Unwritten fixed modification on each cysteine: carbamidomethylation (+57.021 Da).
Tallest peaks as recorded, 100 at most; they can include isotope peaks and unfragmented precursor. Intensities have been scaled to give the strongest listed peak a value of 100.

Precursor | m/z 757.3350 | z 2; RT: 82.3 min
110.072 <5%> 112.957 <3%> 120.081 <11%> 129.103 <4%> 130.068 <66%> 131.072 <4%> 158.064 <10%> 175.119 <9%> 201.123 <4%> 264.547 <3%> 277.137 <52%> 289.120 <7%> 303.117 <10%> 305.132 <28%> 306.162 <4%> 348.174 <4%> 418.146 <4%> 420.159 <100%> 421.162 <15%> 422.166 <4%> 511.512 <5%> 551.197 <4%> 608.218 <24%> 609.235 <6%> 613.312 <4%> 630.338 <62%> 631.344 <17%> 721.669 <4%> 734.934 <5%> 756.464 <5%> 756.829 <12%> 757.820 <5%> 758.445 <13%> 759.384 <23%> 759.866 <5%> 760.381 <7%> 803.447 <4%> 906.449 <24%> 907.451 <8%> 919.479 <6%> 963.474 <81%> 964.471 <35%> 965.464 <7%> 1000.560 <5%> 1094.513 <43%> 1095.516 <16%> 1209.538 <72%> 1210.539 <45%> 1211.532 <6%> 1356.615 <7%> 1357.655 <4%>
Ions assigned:
- y(1), 175.119
- y(2), 306.162
- y(5), 630.338
- y(6), 759.384
- y(7), 906.449
- y(8), 963.474
- y(9), 1094.513
- y(10), 1209.538
- y(11), 1356.615
- b(1), 158.064
- b(2), 305.132
- b(3), 420.159
- b(4), 551.197
- b(5), 608.218
- y(5)-NH3, 613.312
- a(1), 130.068
- a(2), 277.137
- imm F, 120.081
- a(1) isotope, 131.072
- b(3) isotope, 421.162
- b(3) 2nd isotope, 422.166
- y(5) isotope, 631.344
- y(6) isotope, 760.381
- y(7) isotope, 907.451
- y(8) isotope, 964.471
- y(9) isotope, 1095.516
- y(10) isotope, 1210.539
- y(10) 2nd isotope, 1211.532
ID: [Delta:H(2)C(2)]-MFDMGFEPQVMR [fairly high]
Modifications: an acetaldehyde adduct on the N-terminus; Monoisotopic mass: 1512.6564 Da; Mass error: -0.6 ppm; Protein match: Probable ATP-dependent RNA helicase DDX46 (DDX46, Q7L014); Protein positions: 534-545; Organism: Homo sapiens; Measured neutral mass: 1512.655 Da; Stretches of unproven order: P8-V10

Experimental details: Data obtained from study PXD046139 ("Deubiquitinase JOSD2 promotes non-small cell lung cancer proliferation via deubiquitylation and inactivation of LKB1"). Sample from Homo sapiens. The sample: material: cell lysate affinity pull-down. The peptides result from digestion with trypsin. Precursors were fragmented using HCD; instrument: Q Exactive Plus.